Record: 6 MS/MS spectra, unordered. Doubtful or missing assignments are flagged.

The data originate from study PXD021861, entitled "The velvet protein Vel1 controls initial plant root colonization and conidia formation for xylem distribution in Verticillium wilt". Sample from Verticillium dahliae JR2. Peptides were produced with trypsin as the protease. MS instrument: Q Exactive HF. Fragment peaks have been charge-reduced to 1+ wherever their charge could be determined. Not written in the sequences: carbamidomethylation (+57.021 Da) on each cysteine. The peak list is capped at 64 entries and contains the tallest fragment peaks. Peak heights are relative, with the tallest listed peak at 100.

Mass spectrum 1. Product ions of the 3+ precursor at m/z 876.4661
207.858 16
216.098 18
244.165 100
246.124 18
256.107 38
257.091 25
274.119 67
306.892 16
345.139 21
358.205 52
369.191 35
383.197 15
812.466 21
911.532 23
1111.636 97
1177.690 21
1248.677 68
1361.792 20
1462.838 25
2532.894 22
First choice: WSISQESLYATIHSIVVNQINPK
Estimated probability: 90%
Molecular formula: C119H187N31O36
Precursor mass error: +0.4 ppm
Source protein: ATP synthase subunit a (atp6, Q0QJP4)
Residues: 73-95
Precursor neutral mass: 2626.376 Da
Stretches of unproven order: W1-S2, I3-A10, I12-H13, S14-I15, V17-I20, P22-K23
Explained peaks: y2 = 244.17, y10 = 1111.64, b2 = 274.12, y3 = 358.21, b2-H2O = 256.11, b3-H2O = 369.19, y13 = 1462.84, y8 = 911.53, y7 = 812.47, int. SQE = 345.14, y12 = 1361.79, int. SQ = 216.10, a2 = 246.12

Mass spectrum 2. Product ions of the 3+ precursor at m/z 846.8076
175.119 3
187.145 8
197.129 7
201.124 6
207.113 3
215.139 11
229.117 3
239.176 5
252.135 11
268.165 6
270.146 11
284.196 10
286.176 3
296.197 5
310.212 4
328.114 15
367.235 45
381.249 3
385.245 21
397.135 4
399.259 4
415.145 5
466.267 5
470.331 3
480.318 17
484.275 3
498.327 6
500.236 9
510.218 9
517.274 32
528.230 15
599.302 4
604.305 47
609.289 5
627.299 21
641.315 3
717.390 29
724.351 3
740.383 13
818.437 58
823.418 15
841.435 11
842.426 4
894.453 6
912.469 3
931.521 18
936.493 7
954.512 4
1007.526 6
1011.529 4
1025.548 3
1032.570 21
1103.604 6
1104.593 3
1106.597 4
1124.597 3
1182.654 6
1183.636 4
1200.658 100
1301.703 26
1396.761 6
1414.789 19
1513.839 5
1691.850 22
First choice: AVITLPDDSLVLTPATITLSPSTGR
Estimated probability: 99%
Molecular formula: C112H192N28O38
Precursor mass error: +2.3 ppm
Source protein: Allantoinase (BJF96_g5799, A0A2J8C1N8)
Residues: 20-44
Precursor neutral mass: 2537.401 Da
Stretches of unproven order: A1-I3, P6-S9, P21-G24
Explained peaks: y12 = 1200.66, y8 = 818.44, y6 = 604.31, b4-H2O = 367.24, y5 = 517.27, y7 = 717.39, y13 = 1301.70, b4 = 385.25, y10 = 1032.57, int. PDDSLV = 627.30, y14 = 1414.79, y9 = 931.52, b5-H2O = 480.32, int. PDD = 328.11, int. PDDSL = 528.23, int. TPA-H2O = 252.14, int. TPA = 270.15, int. IT = 215.14, b3 = 284.20, int. IT-CO = 187.15, int. IT-H2O = 197.13, y11 = 1103.60, int. ATI-H2O = 268.17, y12-H2O = 1182.65, b9-H2O = 894.45, int. SL = 201.12, b5 = 498.33, y9 2+ = 466.27, int. PDDS = 415.15, y12-NH3 = 1183.64, b11-H2O = 1106.60, int. ATI = 286.18, y1 = 175.12, a5 = 470.33, b10 = 1025.55, int. PATIT = 484.28, b9 = 912.47

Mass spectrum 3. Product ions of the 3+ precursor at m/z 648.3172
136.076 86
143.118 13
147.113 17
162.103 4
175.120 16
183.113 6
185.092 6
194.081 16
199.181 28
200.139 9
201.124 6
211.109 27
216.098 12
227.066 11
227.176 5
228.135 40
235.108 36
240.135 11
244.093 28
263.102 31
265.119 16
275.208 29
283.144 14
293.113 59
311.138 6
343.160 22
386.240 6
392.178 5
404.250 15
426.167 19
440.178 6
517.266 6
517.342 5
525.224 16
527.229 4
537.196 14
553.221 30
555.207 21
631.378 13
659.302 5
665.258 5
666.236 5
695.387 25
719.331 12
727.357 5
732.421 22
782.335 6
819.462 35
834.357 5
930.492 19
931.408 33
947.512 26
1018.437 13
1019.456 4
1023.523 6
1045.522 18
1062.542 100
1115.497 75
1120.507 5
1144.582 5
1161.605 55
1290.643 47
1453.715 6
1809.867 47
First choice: VQDFYEVDQSTNIEKK
Estimated probability: 99%
Molecular formula: C85H131N21O31
Precursor mass error: -1.1 ppm
Precursor neutral mass: 1941.930 Da
Stretches of unproven order: V1-Q2, N12-I13
Explained peaks: y9 = 1062.54, imm(Y) = 136.08, int. YE = 293.11, y10 = 1161.61, y11 = 1290.64, b2 = 228.14, int. DF-CO = 235.11, y7 = 819.46, int. DF = 263.10, y2 = 275.21, int. QD = 244.09, b2-NH3 = 211.11, y8 = 947.51, b3 = 343.16, y6 = 732.42, int. DFYE = 555.21, int. DFY = 426.17, y8-NH3 = 930.49, y9-NH3 = 1045.52, y1 = 147.11, int. YE-CO = 265.12, y3 = 404.25, int. FY-CO = 283.14, y5 = 631.38, int. QS = 216.10, a2 = 200.14, int. FYE = 440.18, int. FY = 311.14, y12 = 1453.72, y3-H2O = 386.24, b6 = 782.34, y10-NH3 = 1144.58, y12 2+ = 727.36

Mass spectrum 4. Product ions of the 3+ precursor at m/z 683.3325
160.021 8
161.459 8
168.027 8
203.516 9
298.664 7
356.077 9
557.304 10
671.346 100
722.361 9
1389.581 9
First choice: RVSVDNPVTNEDGTTTNTK
Estimated probability: 60%
Precursor neutral mass: 2046.976 Da
Explained peaks: b6 = 671.35, b5 = 557.30, y7 = 722.36

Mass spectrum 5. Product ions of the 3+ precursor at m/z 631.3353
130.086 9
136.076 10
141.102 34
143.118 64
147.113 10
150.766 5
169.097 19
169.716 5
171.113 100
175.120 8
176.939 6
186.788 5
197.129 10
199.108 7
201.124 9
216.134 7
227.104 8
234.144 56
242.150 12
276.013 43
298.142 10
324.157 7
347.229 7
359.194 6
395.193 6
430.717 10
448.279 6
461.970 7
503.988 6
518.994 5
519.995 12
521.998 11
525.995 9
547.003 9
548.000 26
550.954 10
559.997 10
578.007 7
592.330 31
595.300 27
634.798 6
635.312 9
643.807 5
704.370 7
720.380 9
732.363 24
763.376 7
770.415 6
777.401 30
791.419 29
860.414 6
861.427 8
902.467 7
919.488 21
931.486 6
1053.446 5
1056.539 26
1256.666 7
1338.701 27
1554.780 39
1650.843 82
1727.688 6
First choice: VAAPPEASLHQAQGSTISK
Estimated probability: 99%
Molecular formula: C81H134N24O28
Precursor mass error: +2.2 ppm
Precursor neutral mass: 1890.984 Da
Stretches of unproven order: V1-A2, P5-A7, S8-L9, G14-S15
Explained peaks: b2 = 171.11, y16 = 1650.84, a2 = 143.12, y2 = 234.14, int. AP-CO = 141.10, y6 = 592.33, y15 2+ = 777.40, y8 = 791.42, y10 = 1056.54, y9 = 919.49, int. AP = 169.10, b3 = 242.15, y16 3+ = 550.95, y1 = 147.11, int. PEA = 298.14, y1-NH3 = 130.09, y7 = 720.38, int. SL = 201.12, int. PEASLH = 635.31, int. PE = 227.10, y3 = 347.23, y2-H2O = 216.13, y12 = 1256.67, int. PE-CO = 199.11, y9-NH3 = 902.47, int. PPE = 324.16, int. APPE = 395.19, y4 = 448.28, int. GSTI = 359.19

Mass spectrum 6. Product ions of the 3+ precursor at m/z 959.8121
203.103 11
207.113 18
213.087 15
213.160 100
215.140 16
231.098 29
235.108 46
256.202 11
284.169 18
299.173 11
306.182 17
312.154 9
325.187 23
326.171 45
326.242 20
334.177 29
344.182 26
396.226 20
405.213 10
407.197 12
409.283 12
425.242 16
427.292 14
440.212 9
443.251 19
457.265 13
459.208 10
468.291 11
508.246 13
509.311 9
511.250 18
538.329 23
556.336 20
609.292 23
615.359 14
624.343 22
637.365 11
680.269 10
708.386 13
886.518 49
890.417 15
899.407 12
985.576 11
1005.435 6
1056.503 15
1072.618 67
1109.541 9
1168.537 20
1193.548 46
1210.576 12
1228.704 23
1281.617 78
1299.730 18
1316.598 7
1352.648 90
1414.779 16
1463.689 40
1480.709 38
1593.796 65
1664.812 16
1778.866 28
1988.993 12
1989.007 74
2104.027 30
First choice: YAVACDPIDGSSNLDAGVSVGTIFAIHK
Estimated probability: 99%
Molecular formula: C126H197N33O42S
Precursor mass error: +4.5 ppm
Source protein: Fructose-1,6-bisphosphatase (BJF96_g3034, A0A2J8F4M6)
Residues: 124-151
Precursor neutral mass: 2876.414 Da
Stretches of unproven order: Y1-A2, C5-D6, P7-I8, G10-L14, G17-V18, G21-I23, A25-I26, H27-K28
Explained peaks: y10 = 1072.62, y8 = 886.52, b2 = 235.11, int. DPI = 326.17, b3 = 334.18, y12 = 1228.70, y13 = 1299.73, a2 = 207.11, y2 = 284.17, a3 = 306.18, y14 = 1414.78, b8 = 890.42, y5 = 615.36, y9 = 985.58, y4 = 468.29, b6 = 680.27, b4 = 405.21, b9 = 1005.44